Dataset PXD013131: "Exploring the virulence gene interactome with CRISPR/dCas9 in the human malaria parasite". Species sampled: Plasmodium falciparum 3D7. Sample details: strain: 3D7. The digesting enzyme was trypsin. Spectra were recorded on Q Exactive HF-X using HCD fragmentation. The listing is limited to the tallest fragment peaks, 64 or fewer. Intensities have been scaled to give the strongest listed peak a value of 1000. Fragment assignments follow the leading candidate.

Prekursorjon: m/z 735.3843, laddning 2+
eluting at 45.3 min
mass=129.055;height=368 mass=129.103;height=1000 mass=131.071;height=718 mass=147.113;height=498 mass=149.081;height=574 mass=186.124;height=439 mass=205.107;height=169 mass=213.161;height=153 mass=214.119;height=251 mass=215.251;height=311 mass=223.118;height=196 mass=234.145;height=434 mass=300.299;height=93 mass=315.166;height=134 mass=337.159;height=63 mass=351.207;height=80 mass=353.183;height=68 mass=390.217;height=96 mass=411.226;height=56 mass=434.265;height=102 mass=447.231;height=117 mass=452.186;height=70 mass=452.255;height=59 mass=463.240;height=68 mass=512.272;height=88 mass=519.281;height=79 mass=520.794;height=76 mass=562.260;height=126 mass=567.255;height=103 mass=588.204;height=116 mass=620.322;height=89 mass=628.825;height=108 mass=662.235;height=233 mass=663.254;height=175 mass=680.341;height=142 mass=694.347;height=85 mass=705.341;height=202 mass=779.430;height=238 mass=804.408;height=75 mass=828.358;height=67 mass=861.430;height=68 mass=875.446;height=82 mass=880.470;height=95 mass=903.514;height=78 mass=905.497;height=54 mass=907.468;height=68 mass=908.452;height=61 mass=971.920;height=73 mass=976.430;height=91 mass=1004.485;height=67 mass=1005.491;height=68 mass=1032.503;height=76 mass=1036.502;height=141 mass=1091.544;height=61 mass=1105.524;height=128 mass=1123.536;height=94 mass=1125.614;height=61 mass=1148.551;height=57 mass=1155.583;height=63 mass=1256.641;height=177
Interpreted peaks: y1-H2O = 129.103, y1 = 147.113, a2 = 186.124, b2 = 214.119, y2 = 234.145, b3 = 315.166, y4 = 434.265, y8(2+) = 452.255, y9-NH3(2+) = 512.272, y9(2+) = 520.794, b5 = 567.255, y11-NH3(2+) = 620.322, y11(2+) = 628.825, b6 = 680.341, y8 = 903.514, b8 = 907.468, b9 = 1036.502, b10-H2O = 1105.524, b10 = 1123.536, y10 = 1155.583, y11 = 1256.641
Putative peptide: NVTDHINIESISK 99%
Precursor error: +1.3 ppm
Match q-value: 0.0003
Organism: Plasmodium falciparum
Observed mass: 1468.754 Da
Order taken from the database: N1-V2, N7-I8